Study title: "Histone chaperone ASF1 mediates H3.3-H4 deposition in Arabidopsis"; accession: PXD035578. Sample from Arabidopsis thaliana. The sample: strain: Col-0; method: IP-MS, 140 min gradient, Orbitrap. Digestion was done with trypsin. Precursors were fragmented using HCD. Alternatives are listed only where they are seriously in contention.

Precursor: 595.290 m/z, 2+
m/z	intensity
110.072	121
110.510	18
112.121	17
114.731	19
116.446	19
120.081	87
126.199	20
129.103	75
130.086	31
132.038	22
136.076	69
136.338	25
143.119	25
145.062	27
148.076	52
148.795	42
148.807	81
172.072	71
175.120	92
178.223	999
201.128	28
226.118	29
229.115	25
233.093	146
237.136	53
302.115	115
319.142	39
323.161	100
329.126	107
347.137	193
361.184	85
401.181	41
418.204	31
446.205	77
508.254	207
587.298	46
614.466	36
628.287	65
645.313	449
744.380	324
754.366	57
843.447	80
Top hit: [Formyl]-FGNVVHFGER
Probability correct: 85%
Lower-ranked matches: -
Molecular formula: C54H76N16O15 | Monoisotopic mass: 1188.5676 Da | Explained intensity: 55% | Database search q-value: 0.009 | Neutral mass: 1188.565 Da | Residues the ladder does not order: F1-G2, G8-E9
Fragment ions: {"imm. H": 110.07, "imm. F": 120.08, "a1": 148.08, "internal GN": 172.07, "y1": 175.12, "b2": 233.09, "internal VH": 237.14, "a3": 319.14, "y5^2+": 323.16, "b3-H2O": 329.13, "b3": 347.14, "y3": 361.18, "b4": 446.21, "y4": 508.25, "y5-NH3": 628.29, "y5": 645.31, "y6": 744.38, "y7": 843.45}